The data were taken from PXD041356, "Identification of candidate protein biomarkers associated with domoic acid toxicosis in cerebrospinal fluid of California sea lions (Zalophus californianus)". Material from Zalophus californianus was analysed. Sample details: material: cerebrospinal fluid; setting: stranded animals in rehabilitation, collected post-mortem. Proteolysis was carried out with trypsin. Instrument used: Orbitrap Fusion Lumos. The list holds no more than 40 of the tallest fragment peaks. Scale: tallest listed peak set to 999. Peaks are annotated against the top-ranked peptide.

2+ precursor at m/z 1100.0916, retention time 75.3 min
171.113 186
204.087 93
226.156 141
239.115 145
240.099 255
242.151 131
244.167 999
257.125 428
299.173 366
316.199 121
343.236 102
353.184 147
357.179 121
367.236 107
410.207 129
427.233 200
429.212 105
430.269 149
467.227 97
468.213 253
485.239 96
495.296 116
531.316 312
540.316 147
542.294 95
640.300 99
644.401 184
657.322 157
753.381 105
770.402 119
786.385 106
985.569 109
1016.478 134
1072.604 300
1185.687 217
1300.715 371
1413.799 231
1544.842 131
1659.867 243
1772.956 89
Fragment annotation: b2 = 171.113 | y2-H2O = 226.156 | int. LQ = 242.151 | y2 = 244.167 | int. QQ = 257.125 | b3 = 299.173 | y3 = 343.236 | int. QLD = 357.179 | b4-NH3 = 410.207 | b4 = 427.233 | int. LSNN = 429.212 | y4 = 430.269 | int. QQLD = 485.239 | y5 = 531.316 | b5 = 540.316 | y6 = 644.401 | b7 = 786.385 | y9 = 985.569 | y10 = 1072.604 | y11 = 1185.687 | y12 = 1300.715 | y13 = 1413.799 | y14 = 1544.842 | y15 = 1659.867 | y16 = 1772.956
First choice: GLQQLDMLDLSNNLLTSVPK
Probability correct: 99%
Not ruled out: none
Modifications: none
Monoisotopic mass: 2198.1617 Da
Mass error: +3.2 ppm
Share of listed intensity explained: 73%
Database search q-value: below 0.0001
Neutral mass: 2198.169 Da
Stretches of unproven order: G1-L2, N12-L14, P19-K20